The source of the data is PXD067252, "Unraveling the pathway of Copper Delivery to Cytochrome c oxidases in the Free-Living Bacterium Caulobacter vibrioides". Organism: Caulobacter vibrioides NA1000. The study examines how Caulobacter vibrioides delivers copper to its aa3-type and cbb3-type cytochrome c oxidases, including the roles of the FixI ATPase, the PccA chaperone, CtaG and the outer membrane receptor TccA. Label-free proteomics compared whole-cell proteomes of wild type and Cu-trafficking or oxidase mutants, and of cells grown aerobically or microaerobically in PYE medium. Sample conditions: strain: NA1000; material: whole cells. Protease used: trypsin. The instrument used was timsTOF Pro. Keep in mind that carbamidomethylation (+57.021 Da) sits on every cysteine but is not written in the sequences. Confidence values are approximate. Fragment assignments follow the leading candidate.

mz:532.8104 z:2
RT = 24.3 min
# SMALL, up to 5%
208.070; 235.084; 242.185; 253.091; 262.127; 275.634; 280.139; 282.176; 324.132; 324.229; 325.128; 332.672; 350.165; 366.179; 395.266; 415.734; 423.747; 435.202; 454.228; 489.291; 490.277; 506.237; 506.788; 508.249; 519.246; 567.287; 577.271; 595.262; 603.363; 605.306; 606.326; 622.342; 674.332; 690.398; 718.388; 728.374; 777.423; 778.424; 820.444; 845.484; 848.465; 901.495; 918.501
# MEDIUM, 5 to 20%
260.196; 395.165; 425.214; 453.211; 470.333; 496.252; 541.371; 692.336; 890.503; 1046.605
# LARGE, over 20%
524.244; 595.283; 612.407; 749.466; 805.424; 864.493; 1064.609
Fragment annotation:
ion	m/z
precursor	1064.609
b6	595.283
y8	864.493
b5	524.244
y7	749.466
y6	612.407
b8	805.424
y4	470.333
b7	692.336
y5	541.371
y2	260.196
a5	496.252
b4	453.211
a4	425.214
internal-DHAA	395.165
a9	890.503
b9	918.501
b6-H2O	577.271
internal-DH	253.091
a6	567.287
internal-DHA	324.132
internal-PIL	324.229
a8	777.423
b5-H2O	506.237
internal-IDH	366.179
y8-H2O++	423.747
b4-H2O	435.202
y9++	489.291
y2-H2O	242.185
internal-HAA	280.139
internal-APIL	395.266
Rank 1: SIDHAAPILK
How sure: 99%
Not ruled out: none in contention
Mods: none
Molecular formula: C48H81N13O14
Calculated mass: 1063.6026 Da
Precursor error: +3.4 ppm
Bonds covered: 9 of 9
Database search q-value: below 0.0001
Protein: GTPase HflX (hflX, A0A0H3C7H6)
Stretches of unproven order: none